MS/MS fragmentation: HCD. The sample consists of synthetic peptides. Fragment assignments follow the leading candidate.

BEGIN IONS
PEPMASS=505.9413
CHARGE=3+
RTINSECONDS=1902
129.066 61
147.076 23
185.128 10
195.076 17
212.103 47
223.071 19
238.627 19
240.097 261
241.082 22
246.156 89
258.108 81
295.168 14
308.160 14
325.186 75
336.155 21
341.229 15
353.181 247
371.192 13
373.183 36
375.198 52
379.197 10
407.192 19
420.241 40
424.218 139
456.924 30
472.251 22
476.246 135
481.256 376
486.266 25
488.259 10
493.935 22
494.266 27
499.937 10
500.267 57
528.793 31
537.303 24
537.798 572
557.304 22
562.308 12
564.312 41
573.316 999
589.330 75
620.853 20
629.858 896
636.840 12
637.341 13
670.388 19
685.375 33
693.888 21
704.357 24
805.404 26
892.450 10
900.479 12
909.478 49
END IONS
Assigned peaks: 185.128: internal LA, 238.627: y_4++, 240.097: b_2-H2O, 241.082: b_2-NH3, 246.156: y_2, 258.108: b_2, 295.168: y_5++, 341.229: internal ALR, 353.181: b_3-H2O, 371.192: b_3, 373.183: internal RTD, 375.198: y_3, 420.241: y_11+++, 424.218: b_4-H2O, 472.251: y_8-H2O++, 476.246: y_4, 481.256: y_8++, 486.266: internal LRTD, 499.937: precursor-H2O+++, 500.267: precursor-NH3+++, 528.793: y_9-H2O++, 537.303: b_5-H2O, 537.798: y_9++, 562.308: b_10-H2O++, 564.312: y_10-H2O++, 573.316: y_10++, 589.330: y_5, 620.853: y_11-H2O++, 629.858: y_11++, 685.375: y_12-NH3++, 693.888: y_12++, 704.357: y_6, 805.404: y_7, 909.478: b_8-H2O
Possible peptides:
#1 EQLALRTDLTEAR | confident
Chemical formula: C63H110N20O23
Calculated mass: 1514.8053 Da
Mass error: -2.1 ppm
Intensity explained: 90%
Backbone bonds with an ion: 11 of 12
Observed mass: 1514.802 Da